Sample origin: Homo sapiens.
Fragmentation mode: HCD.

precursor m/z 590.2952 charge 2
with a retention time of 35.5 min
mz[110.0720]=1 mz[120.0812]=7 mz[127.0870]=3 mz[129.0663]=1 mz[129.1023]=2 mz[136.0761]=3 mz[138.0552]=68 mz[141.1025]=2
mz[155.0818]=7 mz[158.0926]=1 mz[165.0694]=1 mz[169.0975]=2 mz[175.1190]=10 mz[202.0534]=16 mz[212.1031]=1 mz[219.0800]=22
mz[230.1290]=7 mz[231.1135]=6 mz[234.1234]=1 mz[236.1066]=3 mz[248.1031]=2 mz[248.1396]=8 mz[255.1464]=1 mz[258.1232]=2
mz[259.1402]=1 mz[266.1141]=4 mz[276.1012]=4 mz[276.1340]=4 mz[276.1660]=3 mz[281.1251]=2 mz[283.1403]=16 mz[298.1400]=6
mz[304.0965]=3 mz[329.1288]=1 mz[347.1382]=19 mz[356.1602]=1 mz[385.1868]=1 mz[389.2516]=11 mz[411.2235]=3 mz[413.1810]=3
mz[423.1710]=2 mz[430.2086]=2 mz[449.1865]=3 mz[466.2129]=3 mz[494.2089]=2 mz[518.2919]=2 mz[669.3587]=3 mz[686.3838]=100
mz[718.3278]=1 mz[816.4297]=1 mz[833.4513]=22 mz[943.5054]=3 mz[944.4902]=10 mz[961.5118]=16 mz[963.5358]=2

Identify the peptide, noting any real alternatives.
AM[Oxidation]QFPAELTR - 99%

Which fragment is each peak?
175.1190: y1, 276.1660: y2, 389.2516: y3, 518.2919: y4, 686.3838: y6, 833.4513: y7, 961.5118: y8, 219.0800: b2, 347.1382: b3, 494.2089: b4, 158.0926: y1-NH3, 259.1402: y2-NH3, 669.3587: y6-NH3, 816.4297: y7-NH3, 943.5054: y8-H2O, 944.4902: y8-NH3, 155.0818: b2-CH4SO, 283.1403: b3-CH4SO, 329.1288: b3-H2O, 430.2086: b4-CH4SO, 466.2129: a4, 141.1025: int PA-CO, 169.0975: int PA, 248.1396: int QF-CO, 276.1012: int M[Oxidation]Q, 276.1340: int QF, 298.1400: int PAE, 411.2235: int PAEL, 423.1710: int M[Oxidation]QF, 120.0812: imm F

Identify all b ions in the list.
b2, b3 and b4.

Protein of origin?
Adhesion G-protein coupled receptor G5 (ADGRG5, Q8IZF4), residues 110 to 119.

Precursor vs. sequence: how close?
The m/z should be 590.2950 in theory, so the error is +0.4 ppm.

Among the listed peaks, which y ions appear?
y1, y2, y3, y4, y6, y7 and y8.